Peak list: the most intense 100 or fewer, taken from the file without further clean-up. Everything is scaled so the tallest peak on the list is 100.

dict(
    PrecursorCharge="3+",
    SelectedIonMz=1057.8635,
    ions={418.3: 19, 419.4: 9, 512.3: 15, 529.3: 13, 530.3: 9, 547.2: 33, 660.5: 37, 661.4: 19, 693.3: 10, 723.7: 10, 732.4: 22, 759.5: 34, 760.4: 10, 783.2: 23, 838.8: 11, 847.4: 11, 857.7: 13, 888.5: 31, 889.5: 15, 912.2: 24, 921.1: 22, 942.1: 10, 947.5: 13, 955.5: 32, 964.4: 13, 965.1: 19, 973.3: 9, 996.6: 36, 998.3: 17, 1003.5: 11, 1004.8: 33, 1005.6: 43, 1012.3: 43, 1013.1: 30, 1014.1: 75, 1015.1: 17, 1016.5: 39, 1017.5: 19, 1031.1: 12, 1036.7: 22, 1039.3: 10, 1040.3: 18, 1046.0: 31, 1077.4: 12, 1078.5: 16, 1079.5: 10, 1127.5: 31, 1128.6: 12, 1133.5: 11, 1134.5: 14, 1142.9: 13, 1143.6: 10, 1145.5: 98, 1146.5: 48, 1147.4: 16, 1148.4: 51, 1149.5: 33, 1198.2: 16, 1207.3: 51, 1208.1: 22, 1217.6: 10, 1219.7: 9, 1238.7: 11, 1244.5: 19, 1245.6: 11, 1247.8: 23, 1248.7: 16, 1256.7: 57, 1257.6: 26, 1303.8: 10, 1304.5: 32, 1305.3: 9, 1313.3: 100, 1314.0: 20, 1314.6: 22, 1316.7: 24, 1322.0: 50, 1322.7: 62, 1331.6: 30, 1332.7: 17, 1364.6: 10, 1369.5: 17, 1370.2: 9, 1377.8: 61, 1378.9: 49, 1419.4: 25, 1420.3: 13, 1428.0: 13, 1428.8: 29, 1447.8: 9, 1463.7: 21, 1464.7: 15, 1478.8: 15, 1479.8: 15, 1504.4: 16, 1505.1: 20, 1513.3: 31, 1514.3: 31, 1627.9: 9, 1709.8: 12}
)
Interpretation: TDTVLPIHAEAPAFTEM[Oxidation]SVEQEVLETGIK
ID confidence: 99%
Mods: oxidation on M17
Calculated mass: 3170.5693 Da
Precursor mass error: -0.2 ppm
Matched intensity: 54%
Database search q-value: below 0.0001
Residues the ladder does not order: T1-L5, P6-E10, P12-A13, T26-I28
Assignments:
m/z 418.3: y4
m/z 512.3: b5-H2O
m/z 529.3: y5-H2O
m/z 547.2: y5
m/z 660.5: y6
m/z 661.4: y6 M+1
m/z 732.4: b14(2+)
m/z 759.5: y7
m/z 760.4: y7 M+1
m/z 783.2: b15(2+)
m/z 847.4: b16(2+)
m/z 888.5: y8
m/z 889.5: y8 M+1
m/z 921.1: b17(2+)
m/z 964.4: b18(2+) or y17(2+)
m/z 1012.3: y18(2+)
m/z 1014.1: b19(2+)
m/z 1016.5: y9
m/z 1017.5: y9 M+1
m/z 1077.4: b10
m/z 1078.5: b20(2+)
m/z 1142.9: b21(2+)
m/z 1145.5: y10
m/z 1146.5: y10 M+1
m/z 1148.4: b11 or y21(2+)
m/z 1198.2: b22-H2O(2+)
m/z 1207.3: b22(2+)
m/z 1244.5: y11
m/z 1256.7: b23(2+)
m/z 1313.3: b24(2+)
m/z 1314.6: y12-NH3
m/z 1316.7: b13
m/z 1322.0: y24(2+)
m/z 1331.6: y12
m/z 1332.7: y12 M+1
m/z 1377.8: b25(2+)
m/z 1428.0: y26(2+) or b26(2+)
m/z 1447.8: b27-H2O(2+)
m/z 1463.7: b14
m/z 1464.7: b14 M+1
m/z 1478.8: y13
m/z 1479.8: y13 M+1
m/z 1513.3: b28(2+)

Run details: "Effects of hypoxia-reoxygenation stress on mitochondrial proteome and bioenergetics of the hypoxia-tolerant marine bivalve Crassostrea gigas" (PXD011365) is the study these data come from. The sample material stems from Magallana gigas. Recorded for this sample: material: gill mitochondria; extract: phosphoprotein-enriched mitochondrial proteins. Peptides were generated by digestion with trypsin. Fragment m/z values are accurate only to about 0.5.